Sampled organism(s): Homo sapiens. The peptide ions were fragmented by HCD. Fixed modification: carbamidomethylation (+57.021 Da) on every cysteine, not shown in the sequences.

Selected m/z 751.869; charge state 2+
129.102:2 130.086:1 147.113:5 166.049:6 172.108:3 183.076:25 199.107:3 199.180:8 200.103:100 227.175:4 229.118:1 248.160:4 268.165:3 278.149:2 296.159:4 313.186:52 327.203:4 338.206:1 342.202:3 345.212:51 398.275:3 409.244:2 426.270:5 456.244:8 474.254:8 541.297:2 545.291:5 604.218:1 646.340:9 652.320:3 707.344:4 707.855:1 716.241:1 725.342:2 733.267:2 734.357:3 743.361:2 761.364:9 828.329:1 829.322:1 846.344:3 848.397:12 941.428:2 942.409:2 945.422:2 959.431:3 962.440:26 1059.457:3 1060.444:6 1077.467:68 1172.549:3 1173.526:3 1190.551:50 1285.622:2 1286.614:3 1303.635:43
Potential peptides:
1) AQLLDNSDTAEPTK (99%)
Calculated mass: 1501.7260 Da
Intensity explained: 94%
Bonds covered: 12 of 13
Protein: Oncostatin-M (OSM, P13725)
Taxon: Homo sapiens
Order taken from the database: A1-Q2
Fragment assignments: 147.113 = y(1); 248.160 = y(2); 345.212 = y(3); 474.254 = y(4); 545.291 = y(5); 646.340 = y(6); 761.364 = y(7); 848.397 = y(8); 962.440 = y(9); 1077.467 = y(10); 1190.551 = y(11); 1303.635 = y(12); 652.320 = y(12)^2; 200.103 = b(2); 313.186 = b(3); 426.270 = b(4); 541.297 = b(5); 129.102 = y(1)-H2O; 130.086 = y(1)-NH3; 327.203 = y(3)-H2O; 456.244 = y(4)-H2O; 945.422 = y(9)-NH3; 1059.457 = y(10)-H2O; 1060.444 = y(10)-NH3; 1172.549 = y(11)-H2O; 1173.526 = y(11)-NH3; 1285.622 = y(12)-H2O; 1286.614 = y(12)-NH3; 707.344 = y(13)-H2O^2; 183.076 = b(2)-NH3; 296.159 = b(3)-NH3; 409.244 = b(4)-NH3; 725.342 = b(7)-NH3; 172.108 = a(2); 398.275 = a(4); 743.361 = p-NH3^2; 199.107 = internal PT; 199.180 = internal LL-CO; 227.175 = internal LL; 229.118 = internal LD; 342.202 = internal LLD